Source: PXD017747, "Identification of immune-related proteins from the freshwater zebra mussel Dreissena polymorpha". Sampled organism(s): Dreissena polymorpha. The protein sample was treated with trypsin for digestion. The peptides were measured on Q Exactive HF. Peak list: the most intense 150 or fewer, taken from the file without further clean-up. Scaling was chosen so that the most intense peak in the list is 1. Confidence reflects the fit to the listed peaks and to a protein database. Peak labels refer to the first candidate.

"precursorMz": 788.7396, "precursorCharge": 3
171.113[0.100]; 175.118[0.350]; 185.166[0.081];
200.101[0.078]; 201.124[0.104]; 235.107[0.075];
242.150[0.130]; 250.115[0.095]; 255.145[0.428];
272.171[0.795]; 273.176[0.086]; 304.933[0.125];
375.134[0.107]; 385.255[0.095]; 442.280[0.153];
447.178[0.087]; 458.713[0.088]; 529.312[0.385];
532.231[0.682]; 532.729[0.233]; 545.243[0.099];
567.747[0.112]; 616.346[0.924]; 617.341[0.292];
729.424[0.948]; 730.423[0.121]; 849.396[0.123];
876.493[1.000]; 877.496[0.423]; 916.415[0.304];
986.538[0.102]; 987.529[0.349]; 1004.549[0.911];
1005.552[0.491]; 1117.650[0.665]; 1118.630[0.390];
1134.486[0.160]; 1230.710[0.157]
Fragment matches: 876.493 -> y8, 729.424 -> y7, 616.346 -> y6, 1004.549 -> y9, 272.171 -> y2, 1117.650 -> y10, 1005.552 -> y9 isotope, 255.145 -> y2-NH3, 877.496 -> y8 isotope, 529.312 -> y5, 175.118 -> y1, 987.529 -> y9-NH3, 916.415 -> b9, 1134.486 -> b11, 1230.710 -> y11, 442.280 -> y4, 242.150 -> internal LQ, 730.423 -> y7 isotope, 375.134 -> internal MQD, 201.124 -> internal IS, 986.538 -> y9-H2O, 171.113 -> b2, 545.243 -> b5, 385.255 -> y3, 273.176 -> y2 isotope, 200.101 -> internal AQ
Proposed peptides:
  VAMQDATAQM[+15.9949]ALLQFISSGLPR (0.98)
Modifications: oxidation on M10; Chemical formula: C102H170N28O32S2; Theoretical neutral mass: 2363.1977 Da; Error: -0.3 ppm; Explained intensity: 80%; Backbone bonds with an ion: 14 of 21; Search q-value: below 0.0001; Residues the ladder does not order: V1-A2, M3-D5, A6-Q9, M10-A11